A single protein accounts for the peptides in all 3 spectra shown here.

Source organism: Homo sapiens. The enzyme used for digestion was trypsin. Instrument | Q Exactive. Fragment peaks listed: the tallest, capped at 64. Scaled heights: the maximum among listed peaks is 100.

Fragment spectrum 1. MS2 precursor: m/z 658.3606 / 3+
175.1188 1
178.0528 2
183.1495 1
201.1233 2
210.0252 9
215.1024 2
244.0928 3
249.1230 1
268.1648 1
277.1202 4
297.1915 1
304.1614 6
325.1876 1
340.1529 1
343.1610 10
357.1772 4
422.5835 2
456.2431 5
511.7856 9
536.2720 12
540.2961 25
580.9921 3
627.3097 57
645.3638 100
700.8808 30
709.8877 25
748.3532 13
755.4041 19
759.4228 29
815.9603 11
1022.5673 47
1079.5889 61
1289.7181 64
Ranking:
1. VDQLVEPLGPGLKPPEER (prob. 0.99)
Fragment annotation:
175.1188 1 y1
178.0528 2 ?
183.1495 1 ?
201.1233 2 ?
210.0252 9 ?
215.1024 2 b2
244.0928 3 int(DQ)
249.1230 1 ?
268.1648 1 int(PLG)
277.1202 4 ?
297.1915 1 ?
304.1614 6 y2
325.1876 1 int(LGPG)
340.1529 1 ?
343.1610 10 b3
357.1772 4 int(DQL)
422.5835 2 ?
456.2431 5 b4
511.7856 9 y9(2+)
536.2720 12 ?
540.2961 25 y10(2+)
580.9921 3 ?
627.3097 57 y5
645.3638 100 y12(2+)
700.8808 30 y13-18(2+)
709.8877 25 y13(2+)
748.3532 13 ?
755.4041 19 y6
759.4228 29 y14(2+)
815.9603 11 y15(2+)
1022.5673 47 y9
1079.5889 61 y10
1289.7181 64 y12

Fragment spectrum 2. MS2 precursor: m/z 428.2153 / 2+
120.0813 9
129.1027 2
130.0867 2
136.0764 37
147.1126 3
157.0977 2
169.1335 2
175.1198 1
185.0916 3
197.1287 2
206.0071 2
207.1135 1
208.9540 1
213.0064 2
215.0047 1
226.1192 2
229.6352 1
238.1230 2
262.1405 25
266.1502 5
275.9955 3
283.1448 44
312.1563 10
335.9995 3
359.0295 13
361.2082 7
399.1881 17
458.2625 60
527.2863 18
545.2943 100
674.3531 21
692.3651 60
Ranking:
1. YFSPVDK (prob. 0.99)
Fragment annotation:
120.0813 9 immonium F
129.1027 2 y1-18
130.0867 2 y1-17
136.0764 37 immonium Y
147.1126 3 y1
157.0977 2 int(SP-28)
169.1335 2 int(PV-28)
175.1198 1 ?
185.0916 3 int(SP)
197.1287 2 int(PV)
206.0071 2 ?
207.1135 1 ?
208.9540 1 ?
213.0064 2 ?
215.0047 1 ?
226.1192 2 ?
229.6352 1 y4(2+)
238.1230 2 ?
262.1405 25 y2
266.1502 5 ?
275.9955 3 ?
283.1448 44 a2
312.1563 10 int(PVD)
335.9995 3 ?
359.0295 13 ?
361.2082 7 y3
399.1881 17 int(SPVD)
458.2625 60 y4
527.2863 18 y5-18
545.2943 100 y5
674.3531 21 y6-18
692.3651 60 y6

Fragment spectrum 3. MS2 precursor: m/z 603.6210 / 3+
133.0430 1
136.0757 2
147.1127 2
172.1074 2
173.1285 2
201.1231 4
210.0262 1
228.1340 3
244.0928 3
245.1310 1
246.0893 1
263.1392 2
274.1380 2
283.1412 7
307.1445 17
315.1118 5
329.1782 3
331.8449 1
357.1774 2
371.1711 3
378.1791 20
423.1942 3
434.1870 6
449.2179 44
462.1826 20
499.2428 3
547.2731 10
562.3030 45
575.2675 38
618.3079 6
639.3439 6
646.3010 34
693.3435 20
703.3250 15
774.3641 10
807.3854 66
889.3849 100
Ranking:
1. PGC(+57.02)FIAGADINMLAAC(+57.02)K (prob. 0.99)
Fragment annotation:
133.0430 1 immonium C(cam)
136.0757 2 ?
147.1127 2 y1
172.1074 2 ?
173.1285 2 ?
201.1231 4 ?
210.0262 1 ?
228.1340 3 int(IN)
244.0928 3 int(GAD)
245.1310 1 int(ML)
246.0893 1 int(NM)
263.1392 2 ?
274.1380 2 ?
283.1412 7 ?
307.1445 17 y2
315.1118 5 b3
329.1782 3 ?
331.8449 1 ?
357.1774 2 int(GADI)
371.1711 3 ?
378.1791 20 y3
423.1942 3 ?
434.1870 6 a4
449.2179 44 y4
462.1826 20 b4
499.2428 3 ?
547.2731 10 a5
562.3030 45 y5
575.2675 38 b5
618.3079 6 a6
639.3439 6 ?
646.3010 34 b6
693.3435 20 y6
703.3250 15 b7
774.3641 10 b8
807.3854 66 y7
889.3849 100 b9

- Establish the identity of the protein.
  Trifunctional enzyme subunit alpha, mitochondrial (HADHA, P40939).

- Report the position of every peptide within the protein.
  PGCFIAGADINMLAACK (95-111), VDQLVEPLGPGLKPPEER (218-235), YFSPVDK (499-505).

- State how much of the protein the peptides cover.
  42 out of 763 residues (6%).